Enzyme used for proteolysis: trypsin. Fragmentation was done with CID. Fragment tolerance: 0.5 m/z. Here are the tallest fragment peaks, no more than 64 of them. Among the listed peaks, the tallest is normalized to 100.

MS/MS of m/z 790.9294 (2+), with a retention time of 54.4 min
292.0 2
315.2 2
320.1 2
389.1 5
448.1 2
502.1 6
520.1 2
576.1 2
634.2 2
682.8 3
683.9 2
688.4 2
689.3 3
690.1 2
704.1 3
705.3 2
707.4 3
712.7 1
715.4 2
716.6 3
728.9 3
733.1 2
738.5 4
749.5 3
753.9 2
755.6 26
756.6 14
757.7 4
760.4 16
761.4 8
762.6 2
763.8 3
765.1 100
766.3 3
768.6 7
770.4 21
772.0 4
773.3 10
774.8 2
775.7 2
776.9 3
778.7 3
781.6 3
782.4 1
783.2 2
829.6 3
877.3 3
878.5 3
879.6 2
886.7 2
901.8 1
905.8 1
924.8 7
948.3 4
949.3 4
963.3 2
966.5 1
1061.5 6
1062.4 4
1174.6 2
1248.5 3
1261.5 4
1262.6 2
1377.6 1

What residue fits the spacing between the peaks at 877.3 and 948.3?
gap=71.0; residue=alanine (A); residue mass=71.0

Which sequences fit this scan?
(cam)-VYSILASTLKDEGK, high

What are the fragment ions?
  773.3 b7-H2O or y7-NH3
  1061.5 y10
  502.1 b4-H2O
  389.1 b3-H2O
  1062.4 y10 iso1
  948.3 y9
  1261.5 y12
  877.3 y8
  1248.5 b11
  689.3 y6
  448.1 y4
  315.2 y3-H2O
  292.0 a2
  1262.6 y12 iso1
  1377.6 b12

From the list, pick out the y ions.
y4, y6, y8, y9, y10 and y12.

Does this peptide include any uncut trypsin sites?
Missed after K10; count 1.